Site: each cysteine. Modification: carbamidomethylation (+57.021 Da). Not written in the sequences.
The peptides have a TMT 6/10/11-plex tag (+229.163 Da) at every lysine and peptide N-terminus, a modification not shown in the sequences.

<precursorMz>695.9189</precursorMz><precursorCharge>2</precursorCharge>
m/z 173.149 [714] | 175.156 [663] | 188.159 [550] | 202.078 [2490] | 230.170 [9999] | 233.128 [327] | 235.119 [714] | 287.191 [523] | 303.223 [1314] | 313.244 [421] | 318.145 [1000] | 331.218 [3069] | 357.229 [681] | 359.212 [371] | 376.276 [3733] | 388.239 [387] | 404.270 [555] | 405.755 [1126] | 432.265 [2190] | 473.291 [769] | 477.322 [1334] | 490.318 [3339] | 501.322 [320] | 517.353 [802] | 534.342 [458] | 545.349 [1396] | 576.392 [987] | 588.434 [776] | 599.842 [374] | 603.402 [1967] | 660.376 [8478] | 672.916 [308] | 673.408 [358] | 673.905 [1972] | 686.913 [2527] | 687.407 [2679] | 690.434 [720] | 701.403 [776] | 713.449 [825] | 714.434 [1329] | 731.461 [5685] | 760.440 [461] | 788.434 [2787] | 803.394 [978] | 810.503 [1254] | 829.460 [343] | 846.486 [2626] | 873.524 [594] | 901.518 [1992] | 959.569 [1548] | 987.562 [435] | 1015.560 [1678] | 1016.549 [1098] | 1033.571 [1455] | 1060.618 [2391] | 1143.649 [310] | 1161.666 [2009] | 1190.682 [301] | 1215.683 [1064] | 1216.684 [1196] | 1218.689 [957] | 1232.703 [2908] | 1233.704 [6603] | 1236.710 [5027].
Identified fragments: y(1) +K 376.276, y(2) +N 490.318, y(3) +L 603.402, y(4) +Q 731.461, y(5) +D 846.486, y(6) +L 959.569, y(7) +T 1060.618, b(1) +T 331.218, b(2) +T 432.265, b(3) +L 545.349, b(4) +D 660.376, b(5) +Q 788.434, b(6) +L 901.518, b(7) +N 1015.560, y(2)-17 473.291, y(4)-18 713.449, y(4)-17 714.434, y(5)-17 829.460, a(1) 303.223, a(2) 404.270, a(3) 517.353, a(5) 760.440, a(6) 873.524, a(7) 987.562, precursor-18^2 686.913, precursor-17^2 687.407, whole tag 230.170
ID: TTLDQLNK (secure)
Explained intensity: 60% | Bonds covered: 7 of 7 | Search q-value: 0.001 | Precursor neutral mass: 1389.823 Da | Residues whose order the peaks leave open: none

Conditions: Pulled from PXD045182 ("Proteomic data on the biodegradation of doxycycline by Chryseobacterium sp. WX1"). Sample origin: Chryseobacterium sp. P567. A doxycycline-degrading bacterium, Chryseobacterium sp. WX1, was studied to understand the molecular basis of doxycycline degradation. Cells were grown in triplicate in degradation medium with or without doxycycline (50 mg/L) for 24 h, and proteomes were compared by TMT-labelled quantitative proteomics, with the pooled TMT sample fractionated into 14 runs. Experimental condition: strain: WX1; material: cells; time: 24 h; medium: doxycycline degradation medium. Proteolytic enzyme: trypsin. The instrument in this experiment was Orbitrap Exploris 480; ions were fragmented by HCD.